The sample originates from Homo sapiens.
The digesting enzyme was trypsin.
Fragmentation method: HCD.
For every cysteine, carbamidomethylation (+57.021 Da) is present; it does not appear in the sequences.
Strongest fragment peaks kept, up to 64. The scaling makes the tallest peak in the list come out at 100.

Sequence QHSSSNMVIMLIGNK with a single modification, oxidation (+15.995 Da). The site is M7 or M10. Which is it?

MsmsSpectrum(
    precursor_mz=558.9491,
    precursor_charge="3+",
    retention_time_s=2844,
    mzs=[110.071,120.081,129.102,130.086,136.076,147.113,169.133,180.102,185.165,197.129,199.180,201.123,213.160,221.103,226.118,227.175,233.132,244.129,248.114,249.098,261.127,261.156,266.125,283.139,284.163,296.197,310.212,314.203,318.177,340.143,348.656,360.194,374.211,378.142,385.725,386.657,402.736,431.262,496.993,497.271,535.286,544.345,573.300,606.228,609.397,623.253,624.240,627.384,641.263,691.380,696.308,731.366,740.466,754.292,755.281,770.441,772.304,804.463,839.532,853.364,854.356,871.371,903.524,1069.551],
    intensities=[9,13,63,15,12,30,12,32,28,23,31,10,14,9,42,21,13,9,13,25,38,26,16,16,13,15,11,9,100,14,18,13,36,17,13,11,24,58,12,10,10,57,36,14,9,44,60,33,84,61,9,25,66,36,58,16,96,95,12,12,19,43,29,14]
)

The peptide is QHSSSNMVIM[Oxidation]LIGNK, with the modification on M10. It is M10, and not M7, that fits y6 at 691.380, b7 at 772.304 and y7 at 804.463.

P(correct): 99%
Identified fragments:
  147.113 y1
  261.156 y2
  318.177 y3
  431.262 y4
  544.345 y5
  691.380 y6
  804.463 y7
  402.736 y7++
  903.524 y8
  266.125 b2
  641.263 b6
  772.304 b7
  386.657 b7++
  871.371 b8
  129.102 y1-H2O
  130.086 y1-NH3
  244.129 y2-NH3
  627.384 y6-CH4SO
  740.466 y7-CH4SO
  839.532 y8-CH4SO
  248.114 b2-H2O
  249.098 b2-NH3
  623.253 b6-H2O
  624.240 b6-NH3
  754.292 b7-H2O
  755.281 b7-NH3
  378.142 b7-NH3++
  853.364 b8-H2O
  185.165 internal VI-CO
  199.180 internal LI-CO
  213.160 internal VI
  227.175 internal LI
  233.132 internal IM[Oxidation]-CO
  261.127 internal IM[Oxidation]
  360.194 internal VIM[Oxidation]
  374.211 internal IM[Oxidation]L
  110.071 immonium H